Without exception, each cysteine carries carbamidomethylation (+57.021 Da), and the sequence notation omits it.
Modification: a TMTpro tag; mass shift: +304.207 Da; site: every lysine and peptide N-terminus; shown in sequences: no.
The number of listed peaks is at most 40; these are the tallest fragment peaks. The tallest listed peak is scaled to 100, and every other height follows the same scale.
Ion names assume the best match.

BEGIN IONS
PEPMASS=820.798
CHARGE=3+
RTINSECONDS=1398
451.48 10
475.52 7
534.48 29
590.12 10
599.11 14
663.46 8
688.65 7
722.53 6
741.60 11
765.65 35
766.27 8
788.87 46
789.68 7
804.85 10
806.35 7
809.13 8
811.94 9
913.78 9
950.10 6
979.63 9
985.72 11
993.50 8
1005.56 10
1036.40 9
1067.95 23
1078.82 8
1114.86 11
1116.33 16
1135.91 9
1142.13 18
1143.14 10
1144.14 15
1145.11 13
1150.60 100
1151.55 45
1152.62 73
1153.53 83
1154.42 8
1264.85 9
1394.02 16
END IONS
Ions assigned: 534.48 a3 or y4^2+, 1067.95 y4, 1394.02 b11, 599.11 y5^2+ or y11-H2O^3+, 741.60 y8^2+, 1005.56 b14^2+, 451.48 y1, 979.63 b7, 1264.85 b10, 1135.91 b9, 993.50 y13^2+, 663.46 y6^2+, 688.65 b11-H2O^2+, 806.35 y9^2+, 475.52 b2, 950.10 y12^2+
Assignment: GISSSNEGVEEPSKK, 0.99
PTMs: only the fixed ones; Elemental formula: C87[13C]21H181N21[15N]6O36; Monoisotopic mass: 2459.3689 Da; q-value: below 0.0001; Protein's organism: Homo sapiens; Order taken from the database: G1-I2, S4-N6, G8-V9, P12-K14

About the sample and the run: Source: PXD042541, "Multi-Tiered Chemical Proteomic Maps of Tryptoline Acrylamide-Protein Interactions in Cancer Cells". The sample comes from Homo sapiens. Sample conditions: strain: Ramos; material: cells. Protease used: trypsin. Acquired with CID fragmentation. Fragment masses are of low resolution, good to about 0.5 m/z.